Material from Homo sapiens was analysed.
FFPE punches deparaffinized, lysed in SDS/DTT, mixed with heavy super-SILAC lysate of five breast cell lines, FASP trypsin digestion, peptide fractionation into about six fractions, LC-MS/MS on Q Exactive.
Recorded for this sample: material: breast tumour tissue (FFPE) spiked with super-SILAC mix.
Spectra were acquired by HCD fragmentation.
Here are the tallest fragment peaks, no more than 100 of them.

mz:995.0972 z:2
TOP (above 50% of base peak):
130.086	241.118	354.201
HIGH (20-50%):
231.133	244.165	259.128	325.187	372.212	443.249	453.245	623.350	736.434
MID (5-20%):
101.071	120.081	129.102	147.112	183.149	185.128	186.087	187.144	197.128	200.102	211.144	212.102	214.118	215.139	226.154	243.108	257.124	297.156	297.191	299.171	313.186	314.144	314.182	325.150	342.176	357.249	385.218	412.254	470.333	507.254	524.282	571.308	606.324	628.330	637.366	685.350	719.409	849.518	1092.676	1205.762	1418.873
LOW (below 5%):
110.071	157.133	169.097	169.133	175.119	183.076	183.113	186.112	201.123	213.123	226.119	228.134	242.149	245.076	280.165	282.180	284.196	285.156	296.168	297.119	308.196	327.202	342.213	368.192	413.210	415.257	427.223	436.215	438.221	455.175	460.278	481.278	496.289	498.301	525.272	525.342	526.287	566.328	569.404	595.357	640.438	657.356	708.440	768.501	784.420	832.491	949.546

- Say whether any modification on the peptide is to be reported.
  Yep: deamidation on Q6.

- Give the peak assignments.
  imm Q at 101.071, a2 at 129.102, y1-17 at 130.086, y1 at 147.112, y2-18 at 226.154, y2 at 244.165, y3 at 357.249, y4 at 470.333, y5 at 569.404, b6 at 571.308, b7 at 628.330, y6 at 640.438, a8 at 657.356, b8 at 685.350, y7 at 768.501, b9 at 784.420, y10 at 1092.676, y11 at 1205.762, y14 at 1418.873

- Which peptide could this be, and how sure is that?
  GVTIAQ(+0.98)GGVLPNIQAVLLPK, probability 98%

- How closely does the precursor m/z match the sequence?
  That is an error of +6.4 ppm, since the calculated m/z is 995.0908.

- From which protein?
  Histone H2A type 1-A (H2AC1, Q96QV6), residues 100 to 119 (not unique: other genes encoding it, 2).

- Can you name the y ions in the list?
  y1, y2, y3, y4, y5, y6, y7, y10, y11 and y14.

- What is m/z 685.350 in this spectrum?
  m/z 685.350 = b8; the first 8 residues (GVTIAQGG), charge 1+.